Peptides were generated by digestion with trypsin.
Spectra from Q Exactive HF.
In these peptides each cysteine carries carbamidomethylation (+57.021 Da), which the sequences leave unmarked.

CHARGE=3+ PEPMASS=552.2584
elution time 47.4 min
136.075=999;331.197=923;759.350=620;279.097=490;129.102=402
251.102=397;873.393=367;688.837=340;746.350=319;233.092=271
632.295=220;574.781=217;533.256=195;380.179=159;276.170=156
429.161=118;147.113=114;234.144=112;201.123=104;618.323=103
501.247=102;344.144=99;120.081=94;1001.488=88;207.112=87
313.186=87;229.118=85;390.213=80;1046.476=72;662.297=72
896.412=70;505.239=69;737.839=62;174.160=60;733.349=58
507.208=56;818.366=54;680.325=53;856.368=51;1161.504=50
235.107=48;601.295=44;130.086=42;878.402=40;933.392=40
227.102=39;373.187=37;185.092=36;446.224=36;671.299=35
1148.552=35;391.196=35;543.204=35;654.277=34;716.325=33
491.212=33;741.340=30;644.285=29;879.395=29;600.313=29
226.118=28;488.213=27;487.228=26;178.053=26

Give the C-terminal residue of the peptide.
Lysine (K).

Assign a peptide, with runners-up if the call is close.
YDLDFKNPESDPSK - very strong

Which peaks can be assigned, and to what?
136.08 = Y immonium | 331.20 = y3 | 759.35 = y7 | 279.10 = b2 | 129.10 = y1-H2O | 251.10 = a2 | 873.39 = y8 | 688.84 = y12++ | 746.35 = y13++ | 632.30 = y11++ | 574.78 = y10++ | 533.26 = y5 | 380.18 = y7++ | 276.17 = int(FK) | 429.16 = int(PESD) | 147.11 = y1 | 234.14 = y2 | 201.12 = int(DL-CO) | 501.25 = y9++ | 344.14 = int(DLD) | 120.08 = F immonium | 1001.49 = y9 | 313.19 = y3-H2O | 229.12 = int(DL) | 390.21 = int(FKN) | 662.30 = y6 | 896.41 = b7 | 505.24 = int(DFKN) | 737.84 = y13-NH3++ | 507.21 = b4 | 680.33 = y12-NH3++ | 856.37 = y8-NH3 | 130.09 = y1-NH3 | 878.40 = b7-H2O | 227.10 = int(PE) | 185.09 = int(PS) | 446.22 = y4 | 1148.55 = y10 | 391.20 = int(DFK) | 654.28 = b5 | 491.21 = int(DLDF) | 741.34 = y7-H2O | 644.29 = y6-H2O | 879.40 = b7-NH3

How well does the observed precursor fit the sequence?
The expected m/z is 552.2580, making the error +0.7 ppm.